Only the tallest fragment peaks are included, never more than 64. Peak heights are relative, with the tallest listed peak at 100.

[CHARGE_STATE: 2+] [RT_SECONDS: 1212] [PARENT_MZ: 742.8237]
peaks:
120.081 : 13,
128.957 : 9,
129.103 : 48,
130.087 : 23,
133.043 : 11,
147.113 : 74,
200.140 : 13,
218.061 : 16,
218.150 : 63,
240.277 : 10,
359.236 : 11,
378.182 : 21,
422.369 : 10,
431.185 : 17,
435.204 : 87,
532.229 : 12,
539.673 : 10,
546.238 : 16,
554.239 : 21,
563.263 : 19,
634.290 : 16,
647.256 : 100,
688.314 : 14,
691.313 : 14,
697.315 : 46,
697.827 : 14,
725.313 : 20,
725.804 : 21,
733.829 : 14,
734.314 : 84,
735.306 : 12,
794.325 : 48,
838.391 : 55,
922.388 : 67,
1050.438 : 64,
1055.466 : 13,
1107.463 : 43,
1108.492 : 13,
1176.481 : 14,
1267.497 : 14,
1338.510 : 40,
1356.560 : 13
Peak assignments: 147.113 y1, 218.150 y2, 378.182 y3, 435.204 y4, 563.263 y5, 691.313 y6, 838.391 y7, 634.290 y11^2, 218.061 b2, 431.185 b4, 532.229 b5, 647.256 b6, 794.325 b7, 922.388 b8, 1050.438 b9, 1107.463 b10, 554.239 b10^2, 1267.497 b11, 129.103 y1-H2O, 130.087 y1-NH3, 200.140 y2-H2O, 546.238 y5-NH3, 733.829 p-H2O^2, 734.314 p-NH3^2, 120.081 immonium F, 133.043 immonium C(cam)
Top hit: GC(cam)GRTDFQQGC(cam)AK
P(correct): 99%
Could also be: none found
Mods: carbamidomethylation on C2 and carbamidomethylation on C11
Formula: C58H93N21O21S2
Calculated mass: 1483.6296 Da
Error: +2.2 ppm
Share of listed intensity explained: 78%
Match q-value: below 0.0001
Measured neutral mass: 1483.633 Da

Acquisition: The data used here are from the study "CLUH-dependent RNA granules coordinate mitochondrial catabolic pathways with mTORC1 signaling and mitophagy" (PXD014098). This sample is of Mus musculus origin. Digest: trypsin. Instrument used: Q Exactive. Fragmentation used: HCD.